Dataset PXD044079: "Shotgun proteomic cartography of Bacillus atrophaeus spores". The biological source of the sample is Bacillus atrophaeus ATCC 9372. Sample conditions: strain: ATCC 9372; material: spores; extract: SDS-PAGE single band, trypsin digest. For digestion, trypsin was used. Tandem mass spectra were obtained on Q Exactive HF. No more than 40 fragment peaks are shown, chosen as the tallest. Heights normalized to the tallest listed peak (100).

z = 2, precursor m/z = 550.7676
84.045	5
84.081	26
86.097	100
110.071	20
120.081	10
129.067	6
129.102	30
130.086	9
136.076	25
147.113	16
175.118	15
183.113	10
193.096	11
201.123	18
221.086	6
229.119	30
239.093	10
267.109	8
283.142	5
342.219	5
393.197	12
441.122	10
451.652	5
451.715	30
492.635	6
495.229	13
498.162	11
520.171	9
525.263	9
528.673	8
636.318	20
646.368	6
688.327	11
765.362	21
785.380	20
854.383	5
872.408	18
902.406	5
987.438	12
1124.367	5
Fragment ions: 147.113 (y1 +K), 525.263 (y4 +NTY), 688.327 (y5 +Y), 785.380 (y6 +P), 393.197 (y6(2+)), 872.408 (y7 +S), 987.438 (y8 +D), 229.119 (b2 +ID), 129.102 (y1-H2O), 130.086 (y1-NH3), 201.123 (a2), 84.081 (K-NH3 immonium), 86.097 (L/I immonium), 136.076 (Y immonium)
Best hit: IDSPYNTYK, firm, 99%
Modifications: none
Elemental formula: C50H73N11O17
Monoisotopic mass: 1099.5186 Da
Precursor mass error: +1.9 ppm
Matched intensity: 56%
Cleavages seen: 6 of 8
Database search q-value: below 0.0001
Protein match: Endolytic murein transglycosylase (mltG, A0ABM5LZ57)
Residues: 297-305
Neutral mass: 1099.521 Da
Stretches of unproven order: N6-Y8